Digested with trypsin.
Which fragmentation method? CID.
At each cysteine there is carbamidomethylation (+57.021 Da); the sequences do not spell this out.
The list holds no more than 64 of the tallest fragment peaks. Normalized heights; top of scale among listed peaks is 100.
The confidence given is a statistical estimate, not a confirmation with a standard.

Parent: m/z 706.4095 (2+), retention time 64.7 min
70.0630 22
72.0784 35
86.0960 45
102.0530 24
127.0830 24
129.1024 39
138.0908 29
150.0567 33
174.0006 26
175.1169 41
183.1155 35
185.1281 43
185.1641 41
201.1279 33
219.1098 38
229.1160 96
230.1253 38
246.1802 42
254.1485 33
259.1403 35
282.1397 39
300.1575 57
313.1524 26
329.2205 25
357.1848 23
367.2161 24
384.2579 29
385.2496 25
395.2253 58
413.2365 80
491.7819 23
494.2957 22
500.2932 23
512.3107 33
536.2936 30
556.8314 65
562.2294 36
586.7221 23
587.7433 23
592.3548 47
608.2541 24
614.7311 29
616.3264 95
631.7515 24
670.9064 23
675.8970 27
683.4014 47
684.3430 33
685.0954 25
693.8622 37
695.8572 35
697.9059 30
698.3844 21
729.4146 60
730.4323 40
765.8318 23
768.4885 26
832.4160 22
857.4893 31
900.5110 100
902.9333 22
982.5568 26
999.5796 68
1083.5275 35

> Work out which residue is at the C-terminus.
K = lysine.

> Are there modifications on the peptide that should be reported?
Yes, report carbamylation on K6.

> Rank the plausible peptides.
EVAIVK(carb)LPSGEVK 0.90

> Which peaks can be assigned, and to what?
70.0630: immonium P
72.0784: immonium V
86.0960: immonium L/I
102.0530: a1+
129.1024: y1-H2O+
185.1281: int(AI)
229.1160: b2+
246.1802: y2+
282.1397: b3-H2O+
300.1575: b3+
384.2579: int(IVK(carb))
395.2253: b4-H2O+
413.2365: b4+
491.7819: y9-NH3++
494.2957: b5-H2O+
500.2932: y9++
512.3107: b5+
556.8314: y10++
592.3548: y11++
616.3264: y6+
683.4014: b6+
697.9059: parent-NH3++
729.4146: y7+
900.5110: y8+
982.5568: y9-NH3+
999.5796: y9+

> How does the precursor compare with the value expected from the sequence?
The calculated value is m/z 706.4114, and the resulting error is -2.7 ppm.

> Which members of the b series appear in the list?
b2, b3, b4, b5 and b6.